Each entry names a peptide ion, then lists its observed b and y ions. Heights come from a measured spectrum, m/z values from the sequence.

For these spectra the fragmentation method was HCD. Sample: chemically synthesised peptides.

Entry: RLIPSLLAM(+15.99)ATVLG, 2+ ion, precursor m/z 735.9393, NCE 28
189.12 42 y2
270.19 3 b2
288.19 8 y3
383.28 92 b3
397.27 10 b7(2+)
432.79 50 b8(2+)
506.30 100 b9(2+)
541.82 55 b10(2+)
592.35 65 b11(2+)
641.88 26 b12(2+)
678.35 2 y7
680.45 23 b6
698.42 14 b13(2+)
793.53 54 b7
864.57 58 b8
1011.60 19 b9
1082.64 17 b10
1088.60 7 y11
1183.69 32 b11
1282.76 52 b12

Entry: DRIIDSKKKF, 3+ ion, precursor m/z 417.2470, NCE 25
166.09 7 y1
272.14 2 b2
275.69 2 y4(2+)
294.18 2 y2
307.17 1 b5(2+)
319.21 100 y5(2+)
376.72 1 y6(2+)
385.22 6 b3
422.28 6 y3
433.26 1 y7(2+)
478.78 4 b8(2+)
489.80 1 y8(2+)
498.30 5 b4
542.83 9 b9(2+)
550.37 1 y4
613.33 48 b5
637.40 1 y5
700.36 1 b6
752.43 2 y6
828.46 1 b7
956.55 1 b8

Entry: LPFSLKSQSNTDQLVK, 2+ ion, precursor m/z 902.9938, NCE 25
147.11 18 y1
246.18 40 y2
359.27 17 y3
445.24 40 b4
487.32 43 y4
558.33 44 b5
602.35 21 y5
624.33 19 y11(2+)
686.42 77 b6
723.86 16 b13(2+)
724.39 50 y13(2+)
780.41 45 b14(2+)
797.93 47 y14(2+)
829.94 73 b15(2+)
846.45 86 y15(2+)
1032.53 19 y9
1119.56 100 y10
1247.66 50 y11
1318.66 95 b12

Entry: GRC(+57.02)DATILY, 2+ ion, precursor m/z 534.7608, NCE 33
182.08 46 y1
214.13 1 b2
280.62 1 b5(2+)
295.17 28 y2
331.14 4 b6(2+)
387.68 3 b7(2+)
444.22 1 b8(2+)
489.19 12 b4
560.22 7 b5
661.27 60 b6
774.36 100 b7
887.44 27 b8

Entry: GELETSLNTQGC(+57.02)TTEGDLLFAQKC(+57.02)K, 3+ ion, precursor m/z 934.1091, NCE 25
147.11 4 y1
187.07 33 b2
300.16 38 b3
307.14 7 y2
429.20 26 b4
435.24 8 y3
504.29 7 y8(2+)
530.25 14 b5
563.30 6 y4
617.28 15 b6
634.33 14 y5
654.83 6 y11(2+)
705.36 6 y12(2+)
730.36 8 b7
755.88 7 y13(2+)
781.40 19 y6
835.90 5 y14(2+)
844.40 9 b8
864.41 52 y15(2+)
894.49 8 y7
928.44 100 y16(2+)
978.96 39 y17(2+)
1007.57 8 y8
1035.98 78 y18(2+)
1092.52 34 y19(2+)
1136.04 59 y20(2+)
1186.56 61 y21(2+)
1251.09 37 y22(2+)
1308.66 12 y11